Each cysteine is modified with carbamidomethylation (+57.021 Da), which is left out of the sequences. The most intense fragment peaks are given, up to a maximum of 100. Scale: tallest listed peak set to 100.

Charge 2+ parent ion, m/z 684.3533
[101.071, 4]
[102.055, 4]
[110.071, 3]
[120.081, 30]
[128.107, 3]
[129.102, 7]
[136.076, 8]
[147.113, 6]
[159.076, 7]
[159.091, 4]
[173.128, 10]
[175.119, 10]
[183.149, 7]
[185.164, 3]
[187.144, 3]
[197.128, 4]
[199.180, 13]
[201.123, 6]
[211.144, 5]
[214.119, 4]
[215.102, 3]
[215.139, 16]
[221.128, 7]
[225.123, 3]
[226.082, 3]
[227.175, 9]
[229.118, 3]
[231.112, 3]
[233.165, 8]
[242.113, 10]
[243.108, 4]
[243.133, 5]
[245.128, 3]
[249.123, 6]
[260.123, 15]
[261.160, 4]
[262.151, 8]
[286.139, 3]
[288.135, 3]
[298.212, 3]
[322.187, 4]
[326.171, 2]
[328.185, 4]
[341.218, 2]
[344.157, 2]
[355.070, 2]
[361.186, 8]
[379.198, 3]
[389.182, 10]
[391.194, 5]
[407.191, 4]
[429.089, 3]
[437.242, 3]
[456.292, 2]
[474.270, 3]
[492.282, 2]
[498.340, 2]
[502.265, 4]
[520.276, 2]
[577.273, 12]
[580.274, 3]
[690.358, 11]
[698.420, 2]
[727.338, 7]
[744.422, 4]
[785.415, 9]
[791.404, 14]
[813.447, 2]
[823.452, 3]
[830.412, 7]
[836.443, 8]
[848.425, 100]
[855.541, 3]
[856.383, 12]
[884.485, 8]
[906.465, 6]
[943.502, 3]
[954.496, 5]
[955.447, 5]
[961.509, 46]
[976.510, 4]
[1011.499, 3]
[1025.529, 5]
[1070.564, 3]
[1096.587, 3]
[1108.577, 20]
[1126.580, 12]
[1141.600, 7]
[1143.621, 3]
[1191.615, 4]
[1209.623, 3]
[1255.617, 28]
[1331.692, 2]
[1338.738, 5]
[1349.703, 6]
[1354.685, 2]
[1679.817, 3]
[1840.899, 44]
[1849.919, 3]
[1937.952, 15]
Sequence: TGTFLGTLWESR
How sure: 0.99
Formula: C62H94N16O19
Theoretical neutral mass: 1366.6881 Da
Precursor error: +2.9 ppm
Explained intensity: 51%
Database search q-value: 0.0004
Residues the ladder does not order: T1-G2
Peaks accounted for: 102.055 is E immonium, 120.081 is F immonium, 159.076 is b2+, 159.091 is W immonium, 175.119 is y1+, 187.144 is internal-TL-CO, 197.128 is internal-TL-H2O, 215.139 is internal-TL, 221.128 is internal-TF-CO, 231.112 is internal-TF-H2O, 233.165 is internal-FL-CO, 242.113 is b3-H2O+, 245.128 is y2-NH3+, 249.123 is internal-TF, 260.123 is b3+, 261.160 is internal-FL, 262.151 is y2+, 379.198 is a4+, 389.182 is b4-H2O+, 391.194 is y3+, 407.191 is b4+, 492.282 is a5+, 502.265 is b5-H2O+, 520.276 is b5+, 577.273 is y4+, 690.358 is y5+, 791.404 is y6+, 830.412 is y7-H2O+, 848.425 is y7+, 943.502 is y8-H2O+, 961.509 is y8+, 1108.577 is y9+, 1191.615 is y10-H2O+, 1209.623 is y10+

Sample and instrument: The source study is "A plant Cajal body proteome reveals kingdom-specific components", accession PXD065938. The analysed material came from Nicotiana benthamiana. Conditions of this sample: material: leaf nuclear fractions and isolated Cajal bodies; extract: fluorescence-activated sorted nuclei and particles, crosslink reversed; method: label-free, Orbitrap Exploris 480, top20 HCD; pooled peak list. Protein digestion was performed with trypsin. Processing: isotope clusters collapsed and converted to charge 1; other peaks left as measured.